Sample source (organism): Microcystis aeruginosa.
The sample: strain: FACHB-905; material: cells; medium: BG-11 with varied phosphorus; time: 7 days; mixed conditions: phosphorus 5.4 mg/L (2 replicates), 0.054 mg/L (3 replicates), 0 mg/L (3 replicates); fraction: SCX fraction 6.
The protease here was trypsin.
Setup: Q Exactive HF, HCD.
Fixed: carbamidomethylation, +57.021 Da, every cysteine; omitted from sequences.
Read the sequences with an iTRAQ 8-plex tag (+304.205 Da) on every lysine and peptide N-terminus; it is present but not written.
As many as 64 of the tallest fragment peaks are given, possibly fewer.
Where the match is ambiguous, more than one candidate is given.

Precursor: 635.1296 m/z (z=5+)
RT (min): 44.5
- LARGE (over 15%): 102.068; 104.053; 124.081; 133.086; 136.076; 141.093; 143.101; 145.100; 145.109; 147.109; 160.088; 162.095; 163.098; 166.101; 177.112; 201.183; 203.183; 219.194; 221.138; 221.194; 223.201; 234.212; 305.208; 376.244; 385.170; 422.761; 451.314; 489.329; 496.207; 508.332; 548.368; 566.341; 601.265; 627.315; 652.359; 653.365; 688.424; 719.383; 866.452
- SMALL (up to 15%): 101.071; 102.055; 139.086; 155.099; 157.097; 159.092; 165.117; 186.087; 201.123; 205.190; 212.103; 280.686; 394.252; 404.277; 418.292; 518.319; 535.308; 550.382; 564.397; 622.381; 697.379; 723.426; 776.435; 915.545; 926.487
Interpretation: AIAQVGAISAGNDDEVGQMIASAMDK via the M+1 peak
Confidence: medium, 75%
Runners-up: AIAQVGAISAGN[Deamidated]DDEVGQMIASAMDK (very low, 10%)
Taxon: Microcystis aeruginosa
Labelled peaks (best match): 101.071 Q immonium, 102.055 E immonium, 104.053 M immonium, 305.208 tag ion, 376.244 b(1), 451.314 y(1), 489.329 b(2), 566.341 y(2), 688.424 b(4), 697.379 y(3), 915.545 b(7), 926.487 y(6)